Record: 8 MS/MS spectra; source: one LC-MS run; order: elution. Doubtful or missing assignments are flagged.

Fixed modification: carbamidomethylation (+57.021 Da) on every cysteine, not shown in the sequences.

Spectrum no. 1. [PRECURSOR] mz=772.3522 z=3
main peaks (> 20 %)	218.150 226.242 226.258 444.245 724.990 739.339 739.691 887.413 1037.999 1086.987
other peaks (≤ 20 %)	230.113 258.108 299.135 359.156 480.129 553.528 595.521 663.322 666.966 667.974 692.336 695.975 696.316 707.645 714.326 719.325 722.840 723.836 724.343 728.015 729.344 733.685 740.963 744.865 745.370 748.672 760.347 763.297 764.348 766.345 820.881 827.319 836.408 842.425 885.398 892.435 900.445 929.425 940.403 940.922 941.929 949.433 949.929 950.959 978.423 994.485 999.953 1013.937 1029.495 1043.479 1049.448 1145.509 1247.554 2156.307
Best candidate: AASSTQEAERESKLSES[Phospho]PEAK, good, 95%
Chemical formula: C90H152N27O42P
Explained intensity: 57%
Backbone bonds with an ion: 12 of 20
Neutral mass: 2314.035 Da
Order taken from the database: A8-S12, S15-S17, P18-E19, A20-K21
Explained peaks: 218.150 y(2) | 230.113 b(3) | 258.108 int QE | 299.135 b(4)-H2O | 359.156 int TQE | 444.245 y(4) | 724.990 y(19)^3 | 729.344 y(7)-H3PO4 | 739.691 precursor-H3PO4^3 | 744.865 b(14)^2 | 748.672 y(20)^3 | 766.345 precursor-H2O^3 | 820.881 y(14)^2 | 827.319 y(7) | 836.408 y(15)-H3PO4^2 | 842.425 y(8)-H3PO4 | 885.398 y(15)^2 | 887.413 b(17)-H3PO4^2 | 900.445 y(16)-H3PO4^2 | 940.403 y(8) | 940.922 y(16)-NH3^2 | 949.433 y(16)^2 | 949.929 y(16)^2+i | 950.959 y(17)-H3PO4^2 | 994.485 y(18)-H3PO4^2 | 999.953 y(17)^2 | 1037.999 y(19)-H3PO4^2 | 1043.479 y(18)^2 | 1049.448 b(19)^2 | 1086.987 y(19)^2 | 1247.554 b(12)

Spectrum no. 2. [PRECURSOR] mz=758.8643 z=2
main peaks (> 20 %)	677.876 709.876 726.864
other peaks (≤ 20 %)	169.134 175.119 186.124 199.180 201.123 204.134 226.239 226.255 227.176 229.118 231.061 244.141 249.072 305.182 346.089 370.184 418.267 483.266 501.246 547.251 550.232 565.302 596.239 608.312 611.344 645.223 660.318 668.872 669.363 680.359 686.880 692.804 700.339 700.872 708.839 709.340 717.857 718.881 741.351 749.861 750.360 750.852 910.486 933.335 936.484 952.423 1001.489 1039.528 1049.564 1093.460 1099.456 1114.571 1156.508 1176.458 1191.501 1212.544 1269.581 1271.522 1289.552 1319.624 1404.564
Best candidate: SRGS[Phospho]LGSLNM[Oxidation]ITGK, good, 90% or S[Phospho]RGSLGSLNM[Oxidation]ITGK, speculative, 10%
The fragments leave the site open.
Chemical formula: C58H106N19O24PS
Explained intensity: 57%
Backbone bonds with an ion: 7 of 13
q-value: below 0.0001
Neutral mass: 1515.714 Da
Order taken from the database: S1-R2, G3-S4, G6-N9, G13-K14
Explained peaks, assuming the first: 186.124 y(2)-H2O | 201.123 int SL | 204.134 y(2) | 244.141 b(2) | 305.182 y(3) | 370.184 b(4)-H3PO4 | 418.267 y(4) | 483.266 b(5)-H3PO4 | 501.246 b(10)-H3PO4^2 | 550.232 b(10)^2 | 565.302 y(5) | 608.312 b(12)-H3PO4^2 | 709.876 precursor-H3PO4^2 | 726.864 precursor-CH4SO^2 | 749.861 precursor-H2O^2 | 750.360 precursor-H2O^2+i | 936.484 y(9) | 952.423 b(9) | 1001.489 b(10)-H3PO4 | 1049.564 y(10) | 1099.456 b(10) | 1114.571 b(11)-H3PO4 | 1212.544 b(11)

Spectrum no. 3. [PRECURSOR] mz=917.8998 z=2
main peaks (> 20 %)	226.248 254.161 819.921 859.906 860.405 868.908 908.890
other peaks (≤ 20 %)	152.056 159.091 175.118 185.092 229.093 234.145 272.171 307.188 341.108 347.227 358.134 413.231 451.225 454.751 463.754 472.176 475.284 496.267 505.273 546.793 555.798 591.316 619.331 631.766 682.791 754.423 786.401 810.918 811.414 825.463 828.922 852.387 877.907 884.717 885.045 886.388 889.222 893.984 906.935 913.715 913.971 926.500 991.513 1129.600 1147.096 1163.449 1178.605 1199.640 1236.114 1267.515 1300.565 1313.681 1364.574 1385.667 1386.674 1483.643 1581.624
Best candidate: RPAS[Phospho]NAS[Phospho]GSSWVQLSK, tentative, 60% or RPASNAS[Phospho]GSS[Phospho]WVQLSK, speculative, 5% or RPASNASGS[Phospho]S[Phospho]WVQLSK, speculative, 5% or RPASNAS[Phospho]GS[Phospho]SWVQLSK, speculative, 5%
The fragments leave the site open.
Neutral mass: 1833.785 Da
Explained peaks, assuming the first: 159.091 imm. W | 234.145 y(2) | 254.161 b(2) | 307.188 b(3)-H2O | 347.227 y(3) | 475.284 y(4) | 631.766 b(12)-H3PO4^2 | 868.908 precursor-H3PO4^2 | 908.890 precursor-H2O^2 | 991.513 y(9) | 1163.449 b(11)-H3PO4 | 1483.643 y(14)-H3PO4 | 1581.624 y(14)
Looks chimeric with: NNENPPDGFM[Oxidation]CPGGWK [z=2] - 229.093 b(2) | 358.134 b(3) | 472.176 b(4) | 1267.515 y(11) | 1364.574 y(12)

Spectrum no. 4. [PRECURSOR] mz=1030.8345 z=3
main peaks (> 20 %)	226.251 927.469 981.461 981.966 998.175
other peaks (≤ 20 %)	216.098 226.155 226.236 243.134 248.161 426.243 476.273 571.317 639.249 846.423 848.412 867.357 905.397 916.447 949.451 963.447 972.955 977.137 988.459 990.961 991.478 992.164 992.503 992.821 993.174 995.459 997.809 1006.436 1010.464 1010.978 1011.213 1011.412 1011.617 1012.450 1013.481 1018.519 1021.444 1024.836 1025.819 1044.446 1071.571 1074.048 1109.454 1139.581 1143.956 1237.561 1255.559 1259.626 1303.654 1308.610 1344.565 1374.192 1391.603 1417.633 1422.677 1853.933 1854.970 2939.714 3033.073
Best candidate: S[Phospho]RLSDEVQNKPPEQVTMPKPGTDVETK, fair, 80% or SRLS[Phospho]DEVQNKPPEQVTMPKPGTDVETK, speculative, 10%
The fragments leave the site open.
Neutral mass: 3089.482 Da
Explained peaks, assuming the first: 248.161 y(2) | 426.243 b(4)-H3PO4 | 476.273 y(4) | 639.249 b(5) | 846.423 y(8) | 867.357 b(7) | 927.469 y(17)^2 | 998.175 precursor-H3PO4^3 | 1010.464 b(17)^2 | 1024.836 precursor-H2O^3 | 1071.571 y(10) | 1074.048 b(19)-H3PO4^2 | 1109.454 b(9) | 1139.581 b(10)-H3PO4 | 1237.561 b(10) | 1303.654 y(12) | 1853.933 y(17)

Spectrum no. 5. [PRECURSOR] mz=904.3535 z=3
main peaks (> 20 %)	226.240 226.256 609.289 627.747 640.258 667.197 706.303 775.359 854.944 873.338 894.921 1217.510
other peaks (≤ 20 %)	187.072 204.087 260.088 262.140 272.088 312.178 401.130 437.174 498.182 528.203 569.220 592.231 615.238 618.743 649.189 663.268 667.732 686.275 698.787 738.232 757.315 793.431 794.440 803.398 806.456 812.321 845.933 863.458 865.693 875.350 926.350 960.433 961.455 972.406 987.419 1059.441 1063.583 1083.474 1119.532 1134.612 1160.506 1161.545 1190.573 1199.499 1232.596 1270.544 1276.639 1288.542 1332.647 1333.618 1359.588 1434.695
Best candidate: [Acetyl]-SSDS[Phospho]PAAGDGGEQAAAGTSVPS[Phospho]PSYDK, good, 85% or [Acetyl]-S[Phospho]SDSPAAGDGGEQAAAGTSVPS[Phospho]PSYDK, speculative, 5% or [Acetyl]-SS[Phospho]DSPAAGDGGEQAAAGTSVPS[Phospho]PSYDK, speculative, 5%
The fragments leave the site open.
Chemical formula: C104H161N29O52P2
Explained intensity: 51%
Backbone bonds with an ion: 11 of 26
Neutral mass: 2710.039 Da
Order taken from the database: S1-A6, G8-A14, P21-S22, P23-Y25, D26-K27
Explained peaks, assuming the first: 187.072 int GE | 262.140 y(2) | 401.130 b(4)-H3PO4 | 437.174 y(7)^2 | 498.182 b(5)-H3PO4 | 569.220 b(6)-H3PO4 | 609.289 y(5) | 640.258 b(7)-H3PO4 | 649.189 b(6)-H2O | 667.197 b(6) | 738.232 b(7) | 775.359 y(7)-H3PO4 | 812.321 b(9)-H3PO4 | 873.338 y(7) | 926.350 b(11)-H3PO4 | 961.455 y(9)-H3PO4 | 972.406 y(8) | 987.419 y(20)^2 | 1059.441 y(9) | 1119.532 y(11)-H3PO4 | 1160.506 y(10) | 1190.573 y(12)-H3PO4 | 1199.499 y(11)-H2O | 1217.510 y(11) | 1270.544 y(12)-H2O | 1288.542 y(12) | 1332.647 y(14)-H3PO4 | 1359.588 y(13)

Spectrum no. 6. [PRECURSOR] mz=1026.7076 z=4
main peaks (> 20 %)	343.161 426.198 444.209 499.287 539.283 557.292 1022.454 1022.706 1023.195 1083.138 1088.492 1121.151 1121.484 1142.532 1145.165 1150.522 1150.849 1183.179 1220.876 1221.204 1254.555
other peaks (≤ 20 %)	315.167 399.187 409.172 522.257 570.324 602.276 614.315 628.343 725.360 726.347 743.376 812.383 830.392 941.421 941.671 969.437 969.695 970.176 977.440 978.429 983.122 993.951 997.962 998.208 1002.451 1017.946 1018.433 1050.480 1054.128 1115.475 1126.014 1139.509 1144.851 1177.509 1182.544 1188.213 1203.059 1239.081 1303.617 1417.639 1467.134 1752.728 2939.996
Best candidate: DNLTLWNSDINDEAGGDEIKEAS[Phospho]KHEPEEGKPAETGQ, tentative, 55% or DNLTLWNS[Phospho]DINDEAGGDEIKEASKHEPEEGKPAETGQ, speculative, 35%
The fragments leave the site open.
Neutral mass: 4102.801 Da
Explained peaks, assuming the first: 315.167 a(3) | 343.161 b(3) | 399.187 int PAET | 426.198 b(4)-H2O | 444.209 b(4) | 539.283 b(5)-H2O | 557.292 b(5) | 602.276 y(6) | 725.360 b(6)-H2O | 726.347 b(6)-NH3 | 743.376 b(6) | 969.437 y(35)^4 | 969.695 y(35)^4+i | 1022.454 precursor-NH3^4 | 1022.706 precursor-NH3^4+i | 1054.128 y(29)^3 | 1083.138 y(30)^3 | 1121.151 y(31)^3 | 1121.484 y(31)^3+i | 1142.532 y(11) | 1183.179 y(32)^3 | 1203.059 y(23)-H3PO4^2 | 1220.876 y(33)^3 | 1221.204 y(33)^3+i | 1254.555 y(34)^3 | 1417.639 y(27)-H3PO4^2

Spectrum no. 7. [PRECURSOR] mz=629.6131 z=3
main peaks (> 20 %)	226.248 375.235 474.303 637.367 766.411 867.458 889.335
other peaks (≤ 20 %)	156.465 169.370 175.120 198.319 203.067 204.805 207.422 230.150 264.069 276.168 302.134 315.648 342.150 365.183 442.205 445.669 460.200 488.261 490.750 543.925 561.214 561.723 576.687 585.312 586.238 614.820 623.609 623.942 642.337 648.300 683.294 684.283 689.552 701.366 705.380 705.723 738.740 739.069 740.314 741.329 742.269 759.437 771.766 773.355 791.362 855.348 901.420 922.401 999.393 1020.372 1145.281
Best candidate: TKS[Phospho]ETDFMTEYVVTR, fair, 70% or TKSET[Phospho]DFMTEYVVTR, speculative, 25% or T[Phospho]KSETDFMTEYVVTR, speculative, 5%
The fragments leave the site open.
Neutral mass: 1885.817 Da
Explained peaks, assuming the first: 175.120 y(1) | 230.150 b(2) | 276.168 y(2) | 375.235 y(3) | 474.303 y(4) | 490.750 y(8)-H2O^2 | 561.214 b(9)^2 | 623.609 precursor-H2O^3 | 623.942 precursor-NH3^3 | 637.367 y(5) | 742.269 b(6) | 766.411 y(6) | 791.362 b(7)-H3PO4 | 867.458 y(7) | 889.335 b(7) | 922.401 b(8)-H3PO4 | 1020.372 b(8)

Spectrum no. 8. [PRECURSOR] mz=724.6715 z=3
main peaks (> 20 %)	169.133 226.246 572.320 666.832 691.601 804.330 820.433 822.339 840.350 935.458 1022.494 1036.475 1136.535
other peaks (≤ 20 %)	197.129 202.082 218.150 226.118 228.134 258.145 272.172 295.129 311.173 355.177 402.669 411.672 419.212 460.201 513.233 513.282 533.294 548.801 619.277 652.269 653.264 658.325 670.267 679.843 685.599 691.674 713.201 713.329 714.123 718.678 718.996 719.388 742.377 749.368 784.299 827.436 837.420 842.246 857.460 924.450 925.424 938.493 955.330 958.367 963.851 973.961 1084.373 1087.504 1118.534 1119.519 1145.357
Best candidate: KES[Phospho]LNSTPVNSDTFPAWAK, good, 95%
Chemical formula: C93H143N24O34P
Explained intensity: 51%
Backbone bonds with an ion: 10 of 18
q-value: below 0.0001
Neutral mass: 2170.993 Da
Order taken from the database: K1-E2, S3-N5, S6-T7, P8-V9, P15-W17, A18-K19
Explained peaks: 169.133 int PV-CO | 197.129 int PV | 202.082 int NS | 218.150 y(2) | 228.134 int LN | 258.145 b(2) | 311.173 int PVN | 355.177 int PAW | 411.672 b(7)-H2O^2 | 460.201 b(8)-H2O^2 | 513.233 int PVNSD | 572.320 y(5) | 619.277 b(11)^2 | 652.269 b(5) | 658.325 y(12)-NH3^2 | 666.832 y(12)^2 | 718.996 precursor-NH3^3 | 719.388 y(6) | 742.377 b(7)-H3PO4 | 820.433 y(7) | 822.339 b(7)-H2O | 840.350 b(7) | 935.458 y(8) | 938.493 b(9)-H3PO4 | 1022.494 y(9) | 1036.475 b(9) | 1118.534 y(10)-H2O | 1119.519 y(10)-NH3 | 1136.535 y(10)

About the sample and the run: The sample analysed here came from Arabidopsis thaliana. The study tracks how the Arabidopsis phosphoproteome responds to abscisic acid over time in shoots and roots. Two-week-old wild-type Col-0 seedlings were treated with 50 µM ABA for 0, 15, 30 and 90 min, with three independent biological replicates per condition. Experimental condition: strain: Col-0; genotype: wild type; material: root; treatment: abscisic acid (ABA); dose: 50 µM; time: 0 min; extract: phosphopeptide enrichment (HAMMOC). enzyme=trypsin. Precursors were fragmented using HCD; instrument: Q Exactive.